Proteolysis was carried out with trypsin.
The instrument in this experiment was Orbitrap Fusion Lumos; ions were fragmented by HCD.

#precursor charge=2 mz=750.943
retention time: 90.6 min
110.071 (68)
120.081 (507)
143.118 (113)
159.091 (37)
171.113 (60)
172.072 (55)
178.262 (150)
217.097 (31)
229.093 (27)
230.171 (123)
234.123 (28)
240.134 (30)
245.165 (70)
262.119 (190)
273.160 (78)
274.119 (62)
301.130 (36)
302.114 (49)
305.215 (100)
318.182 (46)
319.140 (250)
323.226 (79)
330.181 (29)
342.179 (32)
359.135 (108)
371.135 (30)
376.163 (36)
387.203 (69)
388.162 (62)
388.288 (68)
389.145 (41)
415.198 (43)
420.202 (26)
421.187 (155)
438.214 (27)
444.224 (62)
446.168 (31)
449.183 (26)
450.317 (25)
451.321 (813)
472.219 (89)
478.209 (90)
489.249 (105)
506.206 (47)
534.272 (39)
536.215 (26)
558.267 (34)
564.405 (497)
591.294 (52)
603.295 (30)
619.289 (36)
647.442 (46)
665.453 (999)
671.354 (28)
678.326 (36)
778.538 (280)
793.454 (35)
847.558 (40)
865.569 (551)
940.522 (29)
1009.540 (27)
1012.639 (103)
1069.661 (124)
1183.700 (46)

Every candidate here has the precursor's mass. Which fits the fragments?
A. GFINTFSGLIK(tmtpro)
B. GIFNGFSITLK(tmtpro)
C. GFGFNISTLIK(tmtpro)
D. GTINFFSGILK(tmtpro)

B, i.e. GIFNGFSITLK(tmtpro). Matched b and y ions stand at 5 for A, 11 for B, 5 for C and 2 for D.

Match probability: 99%
Fragment assignments:
y(3) 665.453
y(1) 451.321
y(5) 865.569
F immonium 120.081
y(2) 564.405
y(4) 778.538
int. FNG 319.140
int. FN 262.119
y(7) 1069.661
a(2) 143.118
b(5) 489.249
y(6) 1012.639
cleaved tag 305.215
b(5)-NH3 472.219
b(2) 171.113
int. NG 172.072
b(3) 318.182
y(3)-H2O 647.442
y(8) 1183.700
b(4)-NH3 415.198
y(5)-H2O 847.558
b(6)-NH3 619.289
int. FN-CO 234.123